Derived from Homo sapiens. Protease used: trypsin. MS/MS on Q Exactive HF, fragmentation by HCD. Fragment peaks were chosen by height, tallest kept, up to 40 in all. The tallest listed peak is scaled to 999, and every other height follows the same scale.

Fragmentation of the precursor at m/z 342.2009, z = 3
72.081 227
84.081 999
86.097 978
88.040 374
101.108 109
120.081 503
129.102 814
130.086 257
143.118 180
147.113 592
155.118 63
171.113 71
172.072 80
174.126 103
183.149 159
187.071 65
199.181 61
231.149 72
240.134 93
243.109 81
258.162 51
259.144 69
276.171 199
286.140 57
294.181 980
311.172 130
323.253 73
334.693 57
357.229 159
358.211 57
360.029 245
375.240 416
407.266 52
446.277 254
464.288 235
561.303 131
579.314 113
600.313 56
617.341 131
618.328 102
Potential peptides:
#1 KFVADGIFK (prob. 0.99)
Modifications: none
Formula: C50H77N11O12
Precursor error: +5.4 ppm
Bonds covered: 7 of 8
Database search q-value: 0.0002
Taxon: Homo sapiens
Observed mass: 1023.581 Da
Fragment matches: imm. K-NH3 84.081 | y2+ 294.181 | imm. L/I 86.097 | y1-H2O+ 129.102 | y1+ 147.113 | imm. F 120.081 | b3+ 375.240 | imm. D 88.040 | y1-NH3+ 130.086 | b4+ 446.277 | y4+ 464.288 | imm. V 72.081 | b2+ 276.171 | internal VA-CO 143.118 | b3-H2O+ 357.229 | b5+ 561.303 | y5+ 579.314 | a1+ 101.108 | b6+ 618.328 | internal VA 171.113 | b2-NH3+ 259.144 | internal AD 187.071 | internal VAD 286.140 | b3-NH3+ 358.211 | b6-H2O+ 600.313 | y3+ 407.266 | b2-H2O+ 258.162